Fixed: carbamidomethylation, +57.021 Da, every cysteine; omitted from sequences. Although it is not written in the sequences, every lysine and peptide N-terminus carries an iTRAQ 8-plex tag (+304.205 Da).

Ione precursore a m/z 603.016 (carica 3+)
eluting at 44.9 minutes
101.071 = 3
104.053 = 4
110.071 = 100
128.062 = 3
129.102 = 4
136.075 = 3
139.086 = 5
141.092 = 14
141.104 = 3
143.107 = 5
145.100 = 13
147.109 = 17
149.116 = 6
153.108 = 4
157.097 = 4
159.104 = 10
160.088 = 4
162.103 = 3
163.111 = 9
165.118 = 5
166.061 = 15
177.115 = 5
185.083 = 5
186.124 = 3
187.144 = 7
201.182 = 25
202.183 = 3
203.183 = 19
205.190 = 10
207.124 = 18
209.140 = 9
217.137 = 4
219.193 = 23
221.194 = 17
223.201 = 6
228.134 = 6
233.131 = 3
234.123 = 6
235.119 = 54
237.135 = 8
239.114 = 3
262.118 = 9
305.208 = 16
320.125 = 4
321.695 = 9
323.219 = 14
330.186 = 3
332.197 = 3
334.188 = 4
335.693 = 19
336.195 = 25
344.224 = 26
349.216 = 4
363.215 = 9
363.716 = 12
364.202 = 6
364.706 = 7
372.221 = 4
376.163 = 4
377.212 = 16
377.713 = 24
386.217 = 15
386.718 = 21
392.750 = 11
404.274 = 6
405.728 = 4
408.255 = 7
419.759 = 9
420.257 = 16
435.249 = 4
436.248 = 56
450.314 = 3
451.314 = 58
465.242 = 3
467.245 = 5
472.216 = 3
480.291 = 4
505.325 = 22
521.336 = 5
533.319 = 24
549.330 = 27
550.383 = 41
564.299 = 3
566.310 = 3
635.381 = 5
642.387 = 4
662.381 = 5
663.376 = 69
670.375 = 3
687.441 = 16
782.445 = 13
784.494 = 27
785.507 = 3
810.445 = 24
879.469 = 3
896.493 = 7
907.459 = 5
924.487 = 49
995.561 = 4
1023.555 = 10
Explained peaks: y1 at 451.314, y2 at 550.383, y3 at 687.441, y3²⁺ at 344.224, y4 at 784.494, y4²⁺ at 392.750, b1 at 436.248, b2 at 549.330, b3 at 663.376, b4 at 810.445, b5 at 924.487, b6 at 1023.555, b5-NH3 at 907.459, a1 at 408.255, a2 at 521.336, a3 at 635.381, a4 at 782.445, a5 at 896.493, a6 at 995.561, int(PH-CO) at 207.124, int(HV-CO) at 209.140, int(LN) at 228.134, int(NF-CO) at 234.123, int(PH) at 235.119, int(HV) at 237.135, int(NF) at 262.118, M immonium at 104.053, H immonium at 110.071, whole tag at 305.208
Proposed peptides:
* MLNFNVPHVK (99%)
PTMs: only the fixed ones
Calculated monoisotopic mass: 1806.0436 Da
Bond coverage: 9 of 9
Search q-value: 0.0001
Protein match: Sec1 family domain-containing protein 1 (SCFD1, A0A452FXC0)
Protein's organism: Capra hircus
Observed mass: 1806.026 Da

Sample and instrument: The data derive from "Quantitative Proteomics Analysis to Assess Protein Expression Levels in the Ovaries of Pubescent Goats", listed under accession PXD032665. Source organism: Capra hircus. The digesting enzyme was trypsin. Data were collected on Q Exactive HF.